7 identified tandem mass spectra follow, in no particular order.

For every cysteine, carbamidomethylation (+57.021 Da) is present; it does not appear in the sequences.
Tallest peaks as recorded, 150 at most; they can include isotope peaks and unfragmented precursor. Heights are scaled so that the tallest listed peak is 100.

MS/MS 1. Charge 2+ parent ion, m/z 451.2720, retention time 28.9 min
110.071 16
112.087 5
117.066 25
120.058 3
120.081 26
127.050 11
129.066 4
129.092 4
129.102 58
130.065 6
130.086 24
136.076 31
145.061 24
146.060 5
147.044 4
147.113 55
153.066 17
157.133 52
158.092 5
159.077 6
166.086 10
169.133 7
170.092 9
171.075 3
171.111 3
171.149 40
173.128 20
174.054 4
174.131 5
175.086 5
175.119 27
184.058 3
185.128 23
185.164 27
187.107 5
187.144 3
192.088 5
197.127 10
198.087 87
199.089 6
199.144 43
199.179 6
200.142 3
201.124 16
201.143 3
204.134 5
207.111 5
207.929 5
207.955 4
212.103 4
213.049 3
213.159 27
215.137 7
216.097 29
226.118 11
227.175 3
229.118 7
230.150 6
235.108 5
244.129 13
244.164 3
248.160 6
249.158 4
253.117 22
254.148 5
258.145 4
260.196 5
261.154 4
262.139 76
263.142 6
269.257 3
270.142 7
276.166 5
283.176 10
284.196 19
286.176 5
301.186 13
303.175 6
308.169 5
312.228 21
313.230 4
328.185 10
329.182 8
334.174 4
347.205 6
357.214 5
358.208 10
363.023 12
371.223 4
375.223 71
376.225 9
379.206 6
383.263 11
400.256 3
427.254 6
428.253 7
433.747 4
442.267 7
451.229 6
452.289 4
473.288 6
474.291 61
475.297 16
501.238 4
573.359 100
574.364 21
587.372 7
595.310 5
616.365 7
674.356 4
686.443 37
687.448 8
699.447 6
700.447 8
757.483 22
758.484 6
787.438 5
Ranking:
- GSAIVVLDK, 0.99
Cleavages seen: 7 of 8
What each peak is:
mz,ion
117.066,a2
127.050,b2-H2O
129.102,y1-H2O
130.086,y1-NH3
145.061,b2
147.113,y1
157.133,internal-AI-CO
159.077,internal-SA
171.149,internal-VV-CO
185.128,internal-AI
185.164,internal-IV-CO
198.087,b3-H2O
199.089,b3-H2O iso1
199.144,internal-VV
201.124,internal-LD-CO
213.159,internal-IV
216.097,b3
229.118,internal-LD
244.129,y2-H2O
262.139,y2
263.142,y2 iso1
284.196,internal-AIV
301.186,a4
312.228,internal-IVV
313.230,internal-IVV iso1
328.185,internal-VLD
329.182,b4
357.214,y3-H2O
375.223,y3
376.225,y3 iso1
383.263,internal-AIVV
400.256,a5
427.254,internal-VVLD
428.253,b5
442.267,p-H2O^2
474.291,y4
475.297,y4 iso1
573.359,y5
574.364,y5 iso1
686.443,y6
687.448,y6 iso1
757.483,y7
758.484,y7 iso1

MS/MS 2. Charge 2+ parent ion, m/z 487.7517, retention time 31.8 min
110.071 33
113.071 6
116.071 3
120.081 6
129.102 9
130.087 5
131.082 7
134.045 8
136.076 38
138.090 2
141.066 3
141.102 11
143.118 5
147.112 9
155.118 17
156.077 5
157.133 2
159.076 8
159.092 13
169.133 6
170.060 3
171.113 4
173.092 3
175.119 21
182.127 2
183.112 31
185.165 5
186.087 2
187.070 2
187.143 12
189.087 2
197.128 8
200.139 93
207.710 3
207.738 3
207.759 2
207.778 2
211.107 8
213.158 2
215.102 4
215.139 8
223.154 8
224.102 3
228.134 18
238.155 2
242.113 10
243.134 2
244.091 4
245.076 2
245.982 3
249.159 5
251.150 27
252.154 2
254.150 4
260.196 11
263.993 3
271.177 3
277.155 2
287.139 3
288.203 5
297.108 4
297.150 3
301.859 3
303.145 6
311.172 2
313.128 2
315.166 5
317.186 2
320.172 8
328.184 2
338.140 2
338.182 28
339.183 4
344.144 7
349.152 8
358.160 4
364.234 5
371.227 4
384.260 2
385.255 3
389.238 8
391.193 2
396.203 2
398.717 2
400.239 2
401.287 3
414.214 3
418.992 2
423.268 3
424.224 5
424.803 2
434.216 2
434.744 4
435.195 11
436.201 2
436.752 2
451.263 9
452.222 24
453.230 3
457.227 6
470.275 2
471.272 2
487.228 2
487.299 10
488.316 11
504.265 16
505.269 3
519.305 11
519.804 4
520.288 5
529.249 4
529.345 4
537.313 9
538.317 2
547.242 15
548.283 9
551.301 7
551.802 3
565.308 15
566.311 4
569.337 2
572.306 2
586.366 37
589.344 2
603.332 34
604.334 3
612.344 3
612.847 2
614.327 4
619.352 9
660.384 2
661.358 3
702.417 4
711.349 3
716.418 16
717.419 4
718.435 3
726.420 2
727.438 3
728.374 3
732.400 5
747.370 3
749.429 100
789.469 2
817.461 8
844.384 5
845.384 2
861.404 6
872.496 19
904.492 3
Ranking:
- INSIHLYD, 0.99
Cleavages seen: 7 of 7
What each peak is:
mz,ion
110.071,H immonium
134.045,y1
136.076,Y immonium
200.139,a2
211.107,b2-NH3
228.134,b2
297.108,y2
297.150,b3-H2O
315.166,b3
320.172,internal-SIH-H2O
338.182,internal-SIH
339.183,internal-SIH iso1
364.234,internal-IHL
414.214,internal-HLY
451.263,internal-SIHL
452.222,internal-NSIH
529.249,y4-H2O
537.313,a5
538.317,a5 iso1
547.242,y4
548.283,b5-NH3
565.308,b5
566.311,b5 iso1
660.384,b6-H2O
661.358,b6-NH3
747.370,y6
844.384,y7-NH3
845.384,y7-NH3 iso1
861.404,y7

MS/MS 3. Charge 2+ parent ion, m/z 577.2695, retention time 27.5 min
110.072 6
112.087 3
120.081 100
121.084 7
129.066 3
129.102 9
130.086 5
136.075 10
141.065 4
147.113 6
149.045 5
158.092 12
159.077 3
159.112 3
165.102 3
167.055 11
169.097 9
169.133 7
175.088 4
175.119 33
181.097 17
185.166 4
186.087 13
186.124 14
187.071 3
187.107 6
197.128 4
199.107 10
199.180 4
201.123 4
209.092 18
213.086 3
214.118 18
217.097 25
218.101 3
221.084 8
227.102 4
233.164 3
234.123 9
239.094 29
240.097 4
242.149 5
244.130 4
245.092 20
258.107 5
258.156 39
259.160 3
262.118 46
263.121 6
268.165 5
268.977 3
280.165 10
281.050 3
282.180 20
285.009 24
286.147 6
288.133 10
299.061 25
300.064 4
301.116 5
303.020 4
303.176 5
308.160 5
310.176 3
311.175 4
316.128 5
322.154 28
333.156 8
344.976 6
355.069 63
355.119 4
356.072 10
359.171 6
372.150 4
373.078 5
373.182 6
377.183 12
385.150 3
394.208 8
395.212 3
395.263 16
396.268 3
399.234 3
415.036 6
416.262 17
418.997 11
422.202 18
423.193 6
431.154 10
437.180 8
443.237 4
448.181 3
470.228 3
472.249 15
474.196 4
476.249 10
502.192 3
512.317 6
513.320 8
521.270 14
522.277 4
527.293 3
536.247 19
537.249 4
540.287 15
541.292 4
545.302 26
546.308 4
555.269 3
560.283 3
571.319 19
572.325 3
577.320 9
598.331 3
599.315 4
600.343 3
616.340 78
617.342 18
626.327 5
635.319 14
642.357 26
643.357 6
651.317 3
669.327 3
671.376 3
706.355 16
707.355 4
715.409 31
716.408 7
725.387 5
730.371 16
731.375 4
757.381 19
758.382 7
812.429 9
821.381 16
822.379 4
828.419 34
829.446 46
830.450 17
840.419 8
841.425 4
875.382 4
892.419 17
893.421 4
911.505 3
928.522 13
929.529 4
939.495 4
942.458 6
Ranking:
- FNADAVVDM[Oxidation]R, 0.99
Cleavages seen: 8 of 9
What each peak is:
mz,ion
112.087,R-NH3 immonium
120.081,F immonium
121.084,F immonium iso1
158.092,y1-NH3
175.119,y1
234.123,a2
245.092,b2-NH3
258.107,internal-ADA
258.156,y2-CH4SO
259.160,y2-CH4SO iso1
262.118,b2
263.121,b2 iso1
301.116,internal-NAD
316.128,b3-NH3
322.154,y2
333.156,b3
372.150,internal-NADA
373.182,y3-CH4SO
431.154,b4-NH3
437.180,y3
448.181,b4
472.249,y4-CH4SO
502.192,b5-NH3
536.247,y4
537.249,y4 iso1
571.319,y5-CH4SO
572.325,y5-CH4SO iso1
635.319,y5
642.357,y6-CH4SO
643.357,y6-CH4SO iso1
706.355,y6
707.355,y6 iso1
757.381,y7-CH4SO
758.382,y7-CH4SO iso1
821.381,y7
822.379,y7 iso1
828.419,y8-CH4SO
892.419,y8
893.421,y8 iso1
942.458,y9-CH4SO

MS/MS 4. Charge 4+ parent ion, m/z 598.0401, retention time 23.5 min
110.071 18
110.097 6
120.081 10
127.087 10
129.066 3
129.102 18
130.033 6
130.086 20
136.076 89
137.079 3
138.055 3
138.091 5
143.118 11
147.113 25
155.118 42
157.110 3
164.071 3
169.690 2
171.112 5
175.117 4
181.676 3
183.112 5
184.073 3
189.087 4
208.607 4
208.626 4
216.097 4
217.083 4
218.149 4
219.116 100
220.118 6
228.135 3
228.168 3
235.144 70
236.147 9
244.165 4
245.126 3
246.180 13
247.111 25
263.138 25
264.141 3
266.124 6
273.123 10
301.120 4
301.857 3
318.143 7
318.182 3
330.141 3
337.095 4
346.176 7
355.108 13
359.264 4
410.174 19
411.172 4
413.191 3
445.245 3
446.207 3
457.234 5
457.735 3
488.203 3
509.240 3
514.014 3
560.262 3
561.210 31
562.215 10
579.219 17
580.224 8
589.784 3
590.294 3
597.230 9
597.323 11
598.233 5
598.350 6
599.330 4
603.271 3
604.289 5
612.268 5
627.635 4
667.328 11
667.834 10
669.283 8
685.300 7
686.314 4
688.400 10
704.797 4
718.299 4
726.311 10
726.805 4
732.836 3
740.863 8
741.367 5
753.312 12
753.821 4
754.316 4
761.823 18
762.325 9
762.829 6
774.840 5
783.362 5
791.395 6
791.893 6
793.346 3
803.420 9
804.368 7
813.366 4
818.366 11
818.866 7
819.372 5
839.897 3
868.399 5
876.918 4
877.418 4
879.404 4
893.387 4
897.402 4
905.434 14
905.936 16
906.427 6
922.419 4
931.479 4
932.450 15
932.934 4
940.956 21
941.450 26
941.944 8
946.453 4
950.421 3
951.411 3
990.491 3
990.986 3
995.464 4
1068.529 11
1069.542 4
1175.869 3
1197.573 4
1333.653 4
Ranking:
- M[Oxidation]VYVAGGNTFHQHQDTNNLVK, 0.99
Cleavages seen: 15 of 20
What each peak is:
mz,ion
110.071,H immonium
120.081,F immonium
129.066,internal-AG
129.102,y1-H2O
130.086,y1-NH3
136.076,Y immonium
137.079,Y immonium iso1
143.118,internal-VA-CO
147.113,y1
171.112,internal-VA
183.112,b2-CH4SO
189.087,internal-DT-CO
216.097,internal-NT
217.083,internal-DT
219.116,a2
220.118,a2 iso1
228.135,internal-NL
228.168,y2-H2O
235.144,internal-VY-CO
236.147,internal-VY-CO iso1
246.180,y2
247.111,b2
263.138,internal-VY
264.141,internal-VY iso1
266.124,internal-HQ
330.141,internal-TNN
346.176,b3-CH4SO
359.264,y3
410.174,b3
413.191,internal-FHQ
445.245,b4-CH4SO
457.234,y8-H2O^2
457.735,y8-H2O^2 iso1
509.240,b4
590.294,y10-NH3^2
627.635,y17^3
667.328,y11^2
667.834,y11^2 iso1
688.400,y6
740.863,y12^2
741.367,y12^2 iso1
791.395,y13^2
791.893,y13^2 iso1
803.420,y7
839.897,y14-NH3^2
868.399,y15-NH3^2
876.918,y15^2
877.418,y15^2 iso1
893.387,b16-NH3^2
905.434,y16^2
905.936,y16^2 iso1
931.479,y8
932.450,y17-NH3^2
940.956,y17^2
941.450,y17^2 iso1
941.944,y17^2 iso2
950.421,b17-NH3^2
990.491,y18^2
990.986,y18^2 iso1
1068.529,y9
1333.653,y11

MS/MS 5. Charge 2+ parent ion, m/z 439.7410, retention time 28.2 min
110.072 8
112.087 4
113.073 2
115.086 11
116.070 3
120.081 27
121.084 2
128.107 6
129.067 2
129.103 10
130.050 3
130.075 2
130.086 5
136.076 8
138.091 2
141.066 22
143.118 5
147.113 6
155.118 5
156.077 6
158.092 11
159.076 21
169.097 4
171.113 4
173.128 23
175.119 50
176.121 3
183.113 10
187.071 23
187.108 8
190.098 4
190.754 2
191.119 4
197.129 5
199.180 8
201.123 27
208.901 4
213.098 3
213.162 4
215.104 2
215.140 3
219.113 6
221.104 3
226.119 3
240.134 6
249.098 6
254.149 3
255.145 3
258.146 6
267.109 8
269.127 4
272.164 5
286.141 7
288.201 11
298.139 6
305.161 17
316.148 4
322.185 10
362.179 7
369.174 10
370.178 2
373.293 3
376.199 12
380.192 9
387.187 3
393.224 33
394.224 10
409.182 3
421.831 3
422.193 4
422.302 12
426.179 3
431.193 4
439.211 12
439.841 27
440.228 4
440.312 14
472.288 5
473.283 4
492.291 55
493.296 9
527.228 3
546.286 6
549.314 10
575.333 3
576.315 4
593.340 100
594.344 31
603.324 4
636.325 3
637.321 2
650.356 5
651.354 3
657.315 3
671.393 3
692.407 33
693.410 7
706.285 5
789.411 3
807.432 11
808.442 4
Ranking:
- ADVTVAFR, 0.99
Cleavages seen: 7 of 7
What each peak is:
mz,ion
112.087,R-NH3 immonium
120.081,F immonium
121.084,F immonium iso1
143.118,internal-VA-CO
158.092,y1-NH3
159.076,a2
171.113,internal-VA
173.128,internal-VT-CO
175.119,y1
176.121,y1 iso1
183.113,internal-VT-H2O
187.071,b2
187.108,internal-DV-CO
191.119,internal-AF-CO
201.123,internal-VT
215.104,internal-DV
219.113,internal-AF
258.146,a3
286.141,b3
298.139,internal-DVT-H2O
305.161,y2-NH3
316.148,internal-DVT
322.185,y2
369.174,b4-H2O
370.178,b4-H2O iso1
376.199,y3-NH3
387.187,b4
393.224,y3
394.224,y3 iso1
492.291,y4
493.296,y4 iso1
575.333,y5-H2O
576.315,y5-NH3
593.340,y5
594.344,y5 iso1
692.407,y6
693.410,y6 iso1
807.432,y7
808.442,y7 iso1

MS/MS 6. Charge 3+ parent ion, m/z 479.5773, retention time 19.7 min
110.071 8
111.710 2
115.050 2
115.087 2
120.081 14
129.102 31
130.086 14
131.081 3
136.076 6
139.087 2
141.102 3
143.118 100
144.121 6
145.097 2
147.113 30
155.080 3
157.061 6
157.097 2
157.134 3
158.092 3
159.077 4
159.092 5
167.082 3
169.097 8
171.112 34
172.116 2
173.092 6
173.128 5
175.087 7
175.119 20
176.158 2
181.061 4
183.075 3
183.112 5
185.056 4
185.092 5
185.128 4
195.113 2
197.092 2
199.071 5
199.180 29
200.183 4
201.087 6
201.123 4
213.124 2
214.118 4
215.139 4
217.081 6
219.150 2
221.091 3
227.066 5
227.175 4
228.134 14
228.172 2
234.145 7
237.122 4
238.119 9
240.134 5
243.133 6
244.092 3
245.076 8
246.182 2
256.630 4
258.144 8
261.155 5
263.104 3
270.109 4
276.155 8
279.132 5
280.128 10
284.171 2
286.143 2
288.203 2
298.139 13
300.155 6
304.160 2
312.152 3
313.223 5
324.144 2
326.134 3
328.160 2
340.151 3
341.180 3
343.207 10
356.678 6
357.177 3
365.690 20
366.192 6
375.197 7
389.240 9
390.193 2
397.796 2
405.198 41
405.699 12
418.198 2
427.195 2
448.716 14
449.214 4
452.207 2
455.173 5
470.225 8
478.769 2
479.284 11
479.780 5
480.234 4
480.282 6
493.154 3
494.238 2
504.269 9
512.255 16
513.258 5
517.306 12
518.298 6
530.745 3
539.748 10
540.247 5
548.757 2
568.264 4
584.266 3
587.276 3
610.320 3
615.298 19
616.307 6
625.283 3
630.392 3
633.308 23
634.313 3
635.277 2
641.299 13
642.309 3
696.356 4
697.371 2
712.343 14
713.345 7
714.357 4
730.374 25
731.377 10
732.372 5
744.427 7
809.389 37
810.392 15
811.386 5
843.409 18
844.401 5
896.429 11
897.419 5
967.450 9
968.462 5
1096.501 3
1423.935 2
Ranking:
- GIGIEASPAEHAER, 0.99
Cleavages seen: 12 of 13
What each peak is:
mz,ion
110.071,H immonium
143.118,a2
144.121,a2 iso1
158.092,y1-NH3
171.112,b2
172.116,b2 iso1
175.119,y1
228.134,b3
256.630,y4^2
280.128,internal-PAE-H2O
298.139,internal-PAE
300.155,internal-GIE
304.160,y2
312.152,y5-H2O^2
356.678,y6^2
357.177,y6^2 iso1
375.197,y3
405.198,y7^2
405.699,y7^2 iso1
448.716,y8^2
449.214,y8^2 iso1
494.238,y4-H2O
512.255,y4
513.258,y4 iso1
539.748,y10-H2O^2
540.247,y10-H2O^2 iso1
548.757,y10^2
610.320,b7-H2O
625.283,y12-NH3^2
635.277,internal-PAEHAE
641.299,y5
712.343,y6
713.345,y6 iso1
809.389,y7
810.392,y7 iso1
896.429,y8
967.450,y9
968.462,y9 iso1
1096.501,y10

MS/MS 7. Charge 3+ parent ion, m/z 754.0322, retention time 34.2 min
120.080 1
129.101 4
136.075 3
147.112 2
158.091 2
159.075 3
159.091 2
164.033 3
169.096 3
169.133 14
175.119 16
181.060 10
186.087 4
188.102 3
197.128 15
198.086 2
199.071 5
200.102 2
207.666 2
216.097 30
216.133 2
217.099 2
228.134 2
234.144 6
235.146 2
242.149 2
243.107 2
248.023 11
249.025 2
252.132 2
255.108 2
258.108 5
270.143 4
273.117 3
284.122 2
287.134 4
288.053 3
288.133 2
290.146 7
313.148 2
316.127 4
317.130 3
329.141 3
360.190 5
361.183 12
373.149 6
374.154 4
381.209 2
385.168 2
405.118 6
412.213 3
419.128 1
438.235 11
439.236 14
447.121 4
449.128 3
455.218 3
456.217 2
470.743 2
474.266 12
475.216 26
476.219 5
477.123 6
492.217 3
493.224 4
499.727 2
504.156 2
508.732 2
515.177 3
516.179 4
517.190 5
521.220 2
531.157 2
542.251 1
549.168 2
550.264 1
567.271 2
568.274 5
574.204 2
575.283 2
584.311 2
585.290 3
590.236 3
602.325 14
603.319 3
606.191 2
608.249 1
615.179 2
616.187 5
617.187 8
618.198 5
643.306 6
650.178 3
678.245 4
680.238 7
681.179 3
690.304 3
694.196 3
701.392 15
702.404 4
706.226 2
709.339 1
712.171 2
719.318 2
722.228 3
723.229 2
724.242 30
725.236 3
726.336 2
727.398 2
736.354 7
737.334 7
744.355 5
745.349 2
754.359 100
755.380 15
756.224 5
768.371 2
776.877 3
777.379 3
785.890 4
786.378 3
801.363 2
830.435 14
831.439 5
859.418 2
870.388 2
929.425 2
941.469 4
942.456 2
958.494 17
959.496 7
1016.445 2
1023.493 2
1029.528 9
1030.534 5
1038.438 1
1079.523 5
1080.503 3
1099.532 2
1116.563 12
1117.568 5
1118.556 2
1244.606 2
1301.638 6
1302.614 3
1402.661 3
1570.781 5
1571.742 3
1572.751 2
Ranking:
- SQPVYDPATGQSAQEVQLADR, 0.99
Cleavages seen: 16 of 20
What each peak is:
mz,ion
136.075,Y immonium
158.091,y1-NH3
175.119,y1
188.102,a2
198.086,b2-H2O
199.071,b2-NH3
216.097,b2
217.099,b2 iso1
252.132,internal-PAT-H2O
270.143,internal-PAT
273.117,y2-NH3
284.122,internal-DPA
287.134,internal-TGQ
290.146,y2
313.148,b3
360.190,internal-PVY
361.183,y3
385.168,internal-DPAT
412.213,b4
470.743,y8-H2O^2
474.266,y4
475.216,internal-PVYD
476.219,internal-PVYD iso1
575.283,b5
584.311,y5-H2O
602.325,y5
643.306,internal-PVYDPA
690.304,b6
701.392,y6
785.890,y15^2
830.435,y7
831.439,y7 iso1
941.469,y8-NH3
958.494,y8
959.496,y8 iso1
1029.528,y9
1030.534,y9 iso1
1099.532,y10-NH3
1116.563,y10
1117.568,y10 iso1
1301.638,y12
1570.781,y15

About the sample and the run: Proteins were cut into peptides with trypsin. The spectra come from Q Exactive, and fragmentation was by HCD.